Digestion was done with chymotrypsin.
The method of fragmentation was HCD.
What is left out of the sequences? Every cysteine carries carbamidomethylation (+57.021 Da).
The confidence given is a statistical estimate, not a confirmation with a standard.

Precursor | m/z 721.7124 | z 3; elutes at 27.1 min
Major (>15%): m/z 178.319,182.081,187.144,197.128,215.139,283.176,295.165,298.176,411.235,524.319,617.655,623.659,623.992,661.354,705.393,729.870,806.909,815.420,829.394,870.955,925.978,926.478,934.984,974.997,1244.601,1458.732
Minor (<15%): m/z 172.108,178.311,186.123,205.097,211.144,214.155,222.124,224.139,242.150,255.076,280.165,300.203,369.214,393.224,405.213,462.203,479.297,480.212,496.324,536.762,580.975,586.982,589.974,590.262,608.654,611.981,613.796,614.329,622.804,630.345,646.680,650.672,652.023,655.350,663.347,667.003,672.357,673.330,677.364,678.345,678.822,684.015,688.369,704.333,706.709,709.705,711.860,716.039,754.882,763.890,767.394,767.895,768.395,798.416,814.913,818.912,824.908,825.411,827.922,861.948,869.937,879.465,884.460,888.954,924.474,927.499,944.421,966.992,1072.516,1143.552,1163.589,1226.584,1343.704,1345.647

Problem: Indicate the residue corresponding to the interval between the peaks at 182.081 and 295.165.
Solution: A difference of 113.084 is observed; it matches leucine or isoleucine (L/I), residue mass 113.084.

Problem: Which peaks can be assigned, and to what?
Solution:
y1	182.081
y2	295.165
y6	705.393
y12^2	767.394
y13^2	824.908
y14^2	888.954
y15^2	924.474
y16^2	974.997
y17^3	684.015
b2	215.139
b6	630.345
b11	1343.704
b11^2	672.357
b12	1458.732
b12^2	729.870
b14^2	806.909
b15^2	870.955
b16^2	934.984
y3-18	405.213
y6-17	688.369
b2-18	197.128
b3-18	298.176
b4-18	369.214
b11-18^2	663.347
b15-18^2	861.948
b16-18^2	925.978
b16-17^2	926.478
a2	187.144
p-17^3	716.039
int. GK	186.123
int. QL-28	214.155
int. QL	242.150
int. PGK	283.176
int. PGKQ	411.235
int. PGKQL	524.319
y12^2+i	767.895
y12^2+2i	768.395

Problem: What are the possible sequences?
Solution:
* LTTAKDKNRWEDPGKQLY, 0.99